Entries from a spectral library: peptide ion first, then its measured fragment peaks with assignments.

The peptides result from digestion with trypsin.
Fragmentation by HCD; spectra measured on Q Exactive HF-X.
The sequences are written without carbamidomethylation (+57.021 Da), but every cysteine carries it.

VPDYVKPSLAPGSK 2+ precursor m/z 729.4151
129.104|8.8 [y1-H2O] 147.115|7.7 [y1] 169.136|4.9 [a2] 187.147|15.3 197.132|5.0 [b2]
213.090|4.5 215.142|6.8 242.154|13.3 260.201|11.3 312.160|4.7 [b3]
342.208|5.3 354.171|9.6 359.270|18.3 371.198|26.3 [y4-NH3] 376.157|7.3 [internal PDY]
388.225|32.8 [y4] 425.248|7.4 447.231|7.1 [a4] 452.258|14.7 453.241|18.6
470.268|45.1 475.227|15.0 [b4] 488.314|14.3 546.303|4.7 [a5] 555.362|5.5
565.342|9.2 574.292|7.9 [b5] 583.356|16.8 631.352|5.6 [y12++] 679.879|34.9 [y13++]
702.393|4.6 [b6] 711.451|68.7 712.435|100.0 720.421|4.5 756.437|24.9 [y8]
884.534|12.2 [y9] 983.603|5.7 [y10] 1070.608|7.9 [b10] 1243.551|6.5 1261.696|4.6 [y12]
Chance of being right: 99%

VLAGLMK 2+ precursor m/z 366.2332
104.055|5.5 [M immonium] 120.083|3.4 129.104|11.0 [y1-H2O] 130.088|6.5 [y1-NH3] 136.078|2.5
147.115|17.6 [y1] 157.136|1.9 [internal LA-CO] 185.131|2.2 [internal LA] 185.168|87.6 [a2] 197.132|1.4
213.163|23.7 [b2] 214.163|2.0 242.153|33.5 [internal LAG] 244.169|4.5 249.163|2.1
260.146|4.4 [y2-H2O] 278.157|30.1 [y2] 297.196|7.3 300.937|2.7 309.688|20.3
316.697|1.4 [y6++] 327.245|4.2 331.183|3.0 345.200|3.3 355.239|4.1 [internal LAGL]
359.176|6.4 373.196|5.1 [internal AGLM] 391.245|4.1 [y3] 410.281|1.6 444.267|2.1
448.265|15.2 [y4] 458.287|1.5 472.262|2.2 486.282|2.2 501.292|1.4
519.303|100.0 [y5] 521.316|7.6 618.370|12.3 632.268|1.3 632.389|44.8 [y6]
Chance of being right: 99%